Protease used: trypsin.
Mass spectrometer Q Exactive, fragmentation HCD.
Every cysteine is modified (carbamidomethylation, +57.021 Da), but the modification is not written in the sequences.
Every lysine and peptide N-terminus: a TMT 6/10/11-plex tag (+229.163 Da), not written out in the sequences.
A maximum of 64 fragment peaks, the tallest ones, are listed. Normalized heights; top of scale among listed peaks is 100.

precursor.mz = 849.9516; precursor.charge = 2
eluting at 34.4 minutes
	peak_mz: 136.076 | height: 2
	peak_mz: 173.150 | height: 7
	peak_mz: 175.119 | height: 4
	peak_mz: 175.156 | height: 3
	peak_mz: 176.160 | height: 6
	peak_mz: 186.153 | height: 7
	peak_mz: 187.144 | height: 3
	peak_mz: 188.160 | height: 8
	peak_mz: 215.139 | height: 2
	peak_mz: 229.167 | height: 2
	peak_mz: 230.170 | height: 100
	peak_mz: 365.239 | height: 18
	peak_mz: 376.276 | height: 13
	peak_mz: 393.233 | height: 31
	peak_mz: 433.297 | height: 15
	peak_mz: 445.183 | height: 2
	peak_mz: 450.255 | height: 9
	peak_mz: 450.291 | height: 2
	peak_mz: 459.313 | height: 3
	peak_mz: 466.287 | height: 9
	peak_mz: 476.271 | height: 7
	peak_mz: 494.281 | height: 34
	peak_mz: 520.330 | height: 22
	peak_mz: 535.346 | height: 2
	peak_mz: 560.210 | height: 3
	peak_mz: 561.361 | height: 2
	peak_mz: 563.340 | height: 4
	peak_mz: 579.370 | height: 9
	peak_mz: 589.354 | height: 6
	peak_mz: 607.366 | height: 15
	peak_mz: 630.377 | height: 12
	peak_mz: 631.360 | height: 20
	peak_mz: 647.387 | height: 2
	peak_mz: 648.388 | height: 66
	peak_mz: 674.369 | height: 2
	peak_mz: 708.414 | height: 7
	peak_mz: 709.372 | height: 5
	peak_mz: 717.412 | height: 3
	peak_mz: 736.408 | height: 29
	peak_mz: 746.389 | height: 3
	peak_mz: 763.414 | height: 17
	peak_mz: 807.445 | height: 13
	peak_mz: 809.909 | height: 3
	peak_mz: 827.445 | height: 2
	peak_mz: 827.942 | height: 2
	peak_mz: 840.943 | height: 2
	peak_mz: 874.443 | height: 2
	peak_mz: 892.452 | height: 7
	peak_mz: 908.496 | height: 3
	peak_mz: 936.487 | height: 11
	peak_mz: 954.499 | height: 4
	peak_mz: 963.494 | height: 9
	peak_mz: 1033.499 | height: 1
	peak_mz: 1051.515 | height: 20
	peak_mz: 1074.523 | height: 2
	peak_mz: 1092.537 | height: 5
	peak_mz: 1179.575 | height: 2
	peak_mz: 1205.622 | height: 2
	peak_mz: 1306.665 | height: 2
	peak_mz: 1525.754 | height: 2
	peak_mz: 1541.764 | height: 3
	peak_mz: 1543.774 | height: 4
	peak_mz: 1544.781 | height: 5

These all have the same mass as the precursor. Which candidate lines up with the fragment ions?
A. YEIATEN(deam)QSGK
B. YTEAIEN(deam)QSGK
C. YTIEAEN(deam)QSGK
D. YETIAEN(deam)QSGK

C.

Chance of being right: 99%
Peaks accounted for: 136.08 imm(Y), 187.14 internal-TI-CO, 215.14 internal-TI, 230.17 tag ion, 365.24 a1, 376.28 y1, 393.23 b1, 433.30 y2, 466.29 a2, 476.27 b2-H2O, 494.28 b2, 520.33 y3, 579.37 a3, 589.35 b3-H2O, 607.37 b3, 630.38 y4-H2O, 631.36 y4-NH3, 648.39 y4, 708.41 a4, 736.41 b4, 746.39 y5-NH3, 763.41 y5, 807.45 b5, 840.94 p-H2O²⁺, 874.44 y6-H2O, 892.45 y6, 908.50 a6, 936.49 b6, 963.49 y7, 1033.50 b7-H2O, 1051.52 b7, 1074.52 y8-H2O, 1092.54 y8, 1179.58 b8, 1205.62 y9, 1306.67 y10